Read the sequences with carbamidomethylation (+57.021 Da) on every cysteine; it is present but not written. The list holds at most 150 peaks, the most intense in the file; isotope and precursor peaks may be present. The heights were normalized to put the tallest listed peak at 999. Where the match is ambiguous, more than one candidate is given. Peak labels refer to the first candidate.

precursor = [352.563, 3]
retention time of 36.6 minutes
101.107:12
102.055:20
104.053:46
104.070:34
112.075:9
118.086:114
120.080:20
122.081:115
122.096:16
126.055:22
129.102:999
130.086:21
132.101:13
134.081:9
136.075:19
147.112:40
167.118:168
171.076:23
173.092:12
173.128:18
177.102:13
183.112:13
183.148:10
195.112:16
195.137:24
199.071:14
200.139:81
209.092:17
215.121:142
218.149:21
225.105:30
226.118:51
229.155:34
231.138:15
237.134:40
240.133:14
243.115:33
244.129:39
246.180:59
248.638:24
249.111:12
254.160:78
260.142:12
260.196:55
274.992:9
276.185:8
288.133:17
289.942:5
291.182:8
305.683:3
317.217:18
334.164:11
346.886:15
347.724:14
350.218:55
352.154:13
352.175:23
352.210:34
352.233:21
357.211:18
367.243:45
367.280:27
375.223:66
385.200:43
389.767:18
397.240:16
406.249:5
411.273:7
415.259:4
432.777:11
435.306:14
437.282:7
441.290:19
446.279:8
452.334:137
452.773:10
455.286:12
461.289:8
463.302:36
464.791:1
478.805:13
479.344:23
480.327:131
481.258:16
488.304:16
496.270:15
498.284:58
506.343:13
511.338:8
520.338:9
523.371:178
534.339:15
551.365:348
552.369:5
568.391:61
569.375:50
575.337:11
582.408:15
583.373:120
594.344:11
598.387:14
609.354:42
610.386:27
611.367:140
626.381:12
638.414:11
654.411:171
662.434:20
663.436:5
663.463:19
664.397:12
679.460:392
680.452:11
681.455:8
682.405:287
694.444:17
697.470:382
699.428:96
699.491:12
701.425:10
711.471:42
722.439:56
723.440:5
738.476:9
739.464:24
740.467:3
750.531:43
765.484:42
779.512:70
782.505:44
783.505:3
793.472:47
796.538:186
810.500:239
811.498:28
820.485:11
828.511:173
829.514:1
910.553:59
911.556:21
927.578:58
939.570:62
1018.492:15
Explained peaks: 118.09 is y1, 246.18 is y2, 317.22 is y3, 699.49 is y6, 796.54 is y7, 927.58 is y8, 260.14 is b2, 626.38 is b5, 739.46 is b6, 810.50 is b7, 229.16 is y2-NH3, 779.51 is y7-NH3, 910.55 is y8-NH3, 243.12 is b2-NH3, 496.27 is b4-NH3, 248.64 is b4-NH3++, 609.35 is b5-NH3, 722.44 is b6-NH3, 793.47 is b7-NH3, 397.24 is b7-NH3++, 461.29 is b8-NH3++, 101.11 is a1, 598.39 is a5, 711.47 is a6, 782.51 is a7, 346.89 is precursor-NH3+++, 104.05 is imm. M, 723.44 is b6-NH3 isotope, 740.47 is b6 isotope, 783.51 is a7 isotope, 811.50 is b7 isotope, 911.56 is y8-NH3 isotope
Sequence: KMPRLIAKV
P(correct): 99%
Other contenders: none
Molecular formula: C48H90N14O10S; Calculated monoisotopic mass: 1054.6685 Da; Cleavages seen: 7 of 8; Order not shown by the fragments: R4-L5

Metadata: Recorded for this sample: organism: Homo sapiens infected with Mycobacterium bovis BCG; strain: THP-1; material: macrophage-like cells (PMA-differentiated); treatment: infection with BCG-GFP; extract: HLA class I-bound peptides (W6/32 immunoprecipitation); fraction: pooled odd HPLC fractions. The analysis was done without digesting the sample with a protease. Measurements were performed with Orbitrap Fusion Lumos as the instrument.